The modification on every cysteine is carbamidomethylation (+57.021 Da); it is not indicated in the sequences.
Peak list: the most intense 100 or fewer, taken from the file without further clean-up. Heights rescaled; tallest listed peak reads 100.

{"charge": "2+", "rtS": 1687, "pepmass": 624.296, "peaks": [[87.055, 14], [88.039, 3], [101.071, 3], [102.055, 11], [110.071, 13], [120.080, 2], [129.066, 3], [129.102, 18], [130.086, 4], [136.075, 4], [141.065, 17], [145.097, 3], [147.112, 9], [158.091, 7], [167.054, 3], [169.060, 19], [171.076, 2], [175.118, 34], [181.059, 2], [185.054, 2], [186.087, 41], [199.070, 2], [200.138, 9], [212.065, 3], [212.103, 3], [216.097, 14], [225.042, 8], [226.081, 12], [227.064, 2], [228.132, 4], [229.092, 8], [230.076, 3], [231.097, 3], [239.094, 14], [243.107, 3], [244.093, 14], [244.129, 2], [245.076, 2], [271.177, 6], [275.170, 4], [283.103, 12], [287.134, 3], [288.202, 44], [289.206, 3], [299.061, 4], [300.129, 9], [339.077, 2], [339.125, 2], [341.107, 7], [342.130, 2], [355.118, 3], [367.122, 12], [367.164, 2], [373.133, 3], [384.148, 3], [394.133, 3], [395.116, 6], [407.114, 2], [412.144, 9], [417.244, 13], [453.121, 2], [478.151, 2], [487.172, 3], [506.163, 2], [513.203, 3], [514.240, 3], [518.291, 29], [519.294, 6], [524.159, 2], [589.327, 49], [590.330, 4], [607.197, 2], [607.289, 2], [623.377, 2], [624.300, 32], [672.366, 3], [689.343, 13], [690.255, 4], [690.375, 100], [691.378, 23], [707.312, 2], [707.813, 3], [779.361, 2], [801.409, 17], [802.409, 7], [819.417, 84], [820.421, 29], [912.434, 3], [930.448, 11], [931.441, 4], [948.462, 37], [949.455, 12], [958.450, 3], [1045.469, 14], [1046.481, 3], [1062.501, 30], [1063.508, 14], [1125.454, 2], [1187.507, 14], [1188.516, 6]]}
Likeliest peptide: ANNEETATEIR, probability 99%
Calculated monoisotopic mass: 1246.5790 Da
Matched intensity: 70%
Cleavages seen: 9 of 10
Measured neutral mass: 1246.577 Da
Stretches of unproven order: A1-N2
Fragment ions: 87.055 = N immonium; 102.055 = E immonium; 158.091 = a2; 169.060 = b2-NH3; 175.118 = y1; 186.087 = b2; 216.097 = int(NE-CO); 226.081 = int(NE-H2O); 229.092 = int(NN); 231.097 = int(ET); 244.093 = int(NE); 271.177 = y2-NH3; 283.103 = b3-NH3; 288.202 = y2; 289.206 = y2 13C; 300.129 = b3; 373.133 = int(NEE); 412.144 = b4-NH3; 417.244 = y3; 487.172 = int(NNEE); 518.291 = y4; 519.294 = y4 13C; 589.327 = y5; 590.330 = y5 13C; 672.366 = y6-H2O; 690.375 = y6; 691.378 = y6 13C; 801.409 = y7-H2O; 802.409 = y7-H2O 13C; 819.417 = y7; 820.421 = y7 13C; 930.448 = y8-H2O; 948.462 = y8; 1045.469 = y9-NH3; 1046.481 = y9-NH3 13C; 1062.501 = y9; 1063.508 = y9 13C

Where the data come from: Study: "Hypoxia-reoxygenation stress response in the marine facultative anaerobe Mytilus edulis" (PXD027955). Species: Mytilus edulis. The sample: material: digestive gland mitochondria; extract: phosphoprotein enrichment; treatment: normoxic control. Proteins were proteolysed with trypsin. MS used: Q Exactive.